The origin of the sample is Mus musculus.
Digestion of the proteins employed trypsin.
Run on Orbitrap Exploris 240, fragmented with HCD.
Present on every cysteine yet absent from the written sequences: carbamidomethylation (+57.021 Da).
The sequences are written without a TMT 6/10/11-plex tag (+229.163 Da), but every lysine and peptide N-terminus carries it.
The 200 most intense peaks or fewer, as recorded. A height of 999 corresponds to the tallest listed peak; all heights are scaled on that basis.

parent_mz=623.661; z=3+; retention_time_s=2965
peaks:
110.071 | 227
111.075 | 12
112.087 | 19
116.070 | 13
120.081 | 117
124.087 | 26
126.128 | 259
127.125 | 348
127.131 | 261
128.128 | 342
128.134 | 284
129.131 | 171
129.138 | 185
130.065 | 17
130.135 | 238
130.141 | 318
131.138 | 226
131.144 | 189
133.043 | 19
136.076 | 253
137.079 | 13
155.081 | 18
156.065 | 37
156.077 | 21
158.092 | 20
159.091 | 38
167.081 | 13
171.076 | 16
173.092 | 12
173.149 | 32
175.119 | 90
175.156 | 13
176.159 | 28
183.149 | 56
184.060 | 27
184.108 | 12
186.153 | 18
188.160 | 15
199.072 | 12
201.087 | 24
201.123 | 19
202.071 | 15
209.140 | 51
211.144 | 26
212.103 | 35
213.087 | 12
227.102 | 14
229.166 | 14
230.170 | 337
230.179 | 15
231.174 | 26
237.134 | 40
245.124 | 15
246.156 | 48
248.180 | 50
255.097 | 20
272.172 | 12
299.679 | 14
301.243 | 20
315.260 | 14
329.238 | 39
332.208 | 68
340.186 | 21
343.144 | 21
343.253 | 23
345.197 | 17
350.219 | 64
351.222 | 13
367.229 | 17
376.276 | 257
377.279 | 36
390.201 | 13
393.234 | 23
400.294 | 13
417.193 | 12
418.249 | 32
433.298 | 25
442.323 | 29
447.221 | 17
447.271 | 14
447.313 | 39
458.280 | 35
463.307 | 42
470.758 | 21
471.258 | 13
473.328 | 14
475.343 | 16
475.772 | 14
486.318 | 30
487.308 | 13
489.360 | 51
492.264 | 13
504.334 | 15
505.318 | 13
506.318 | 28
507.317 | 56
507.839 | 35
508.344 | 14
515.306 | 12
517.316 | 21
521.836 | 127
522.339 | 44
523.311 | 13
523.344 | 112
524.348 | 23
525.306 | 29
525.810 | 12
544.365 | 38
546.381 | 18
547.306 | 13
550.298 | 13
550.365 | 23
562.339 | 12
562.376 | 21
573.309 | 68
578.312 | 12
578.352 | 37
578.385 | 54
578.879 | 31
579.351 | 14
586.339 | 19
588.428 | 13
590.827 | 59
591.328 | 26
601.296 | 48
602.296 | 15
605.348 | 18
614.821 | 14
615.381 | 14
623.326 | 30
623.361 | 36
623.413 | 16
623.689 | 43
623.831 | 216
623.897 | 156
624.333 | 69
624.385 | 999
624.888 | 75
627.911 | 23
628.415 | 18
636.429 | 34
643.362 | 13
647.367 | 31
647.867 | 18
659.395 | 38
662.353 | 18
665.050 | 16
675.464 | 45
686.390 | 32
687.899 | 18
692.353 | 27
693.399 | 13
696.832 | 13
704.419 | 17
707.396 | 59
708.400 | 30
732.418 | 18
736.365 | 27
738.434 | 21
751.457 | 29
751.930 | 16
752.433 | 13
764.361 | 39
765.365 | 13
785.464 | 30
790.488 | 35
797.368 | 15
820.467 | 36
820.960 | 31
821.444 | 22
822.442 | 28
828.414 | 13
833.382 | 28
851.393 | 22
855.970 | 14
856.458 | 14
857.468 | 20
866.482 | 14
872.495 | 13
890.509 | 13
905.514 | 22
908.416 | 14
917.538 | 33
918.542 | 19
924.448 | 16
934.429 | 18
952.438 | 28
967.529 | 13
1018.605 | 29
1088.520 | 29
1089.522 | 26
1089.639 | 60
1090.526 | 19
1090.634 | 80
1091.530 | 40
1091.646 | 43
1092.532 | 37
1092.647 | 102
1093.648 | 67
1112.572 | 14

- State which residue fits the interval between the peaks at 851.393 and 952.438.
  The residue matching the gap of 101.045 is threonine (T), residue mass 101.048.

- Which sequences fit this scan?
  CGPGYSTPLEAMK, confident

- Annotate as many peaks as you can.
  y1 376.276
y2 507.317
y3 578.352
y4 707.396
y6 917.538
b1 390.201
b2 447.221
b4 601.296
b5 764.361
b6 851.393
b7 952.438
y4-H2O++ 345.197
b6-H2O 833.382
b7-H2O 934.429
a5 736.365
a7 924.448
internal GPG 212.103
internal PLE 340.186
immonium C(cam) 133.043
immonium Y 136.076
intact tag 230.170
tag reporter 126.128
tag reporter 127.125
tag reporter 127.131
tag reporter 128.128
tag reporter 128.134
tag reporter 129.131
tag reporter 129.138
tag reporter 130.135
tag reporter 130.141
tag reporter 131.138
tag reporter 131.144
immonium Y M+1 137.079
intact tag M+1 231.174
y1 M+1 377.279
y3 M+1 579.351
b4 M+1 602.296
y4 M+1 708.400
b5 M+1 765.365
y6 M+1 918.542

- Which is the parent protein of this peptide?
  Methanethiol oxidase (Selenbp1, P17563), residues 8 to 20.

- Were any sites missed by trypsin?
  No, none.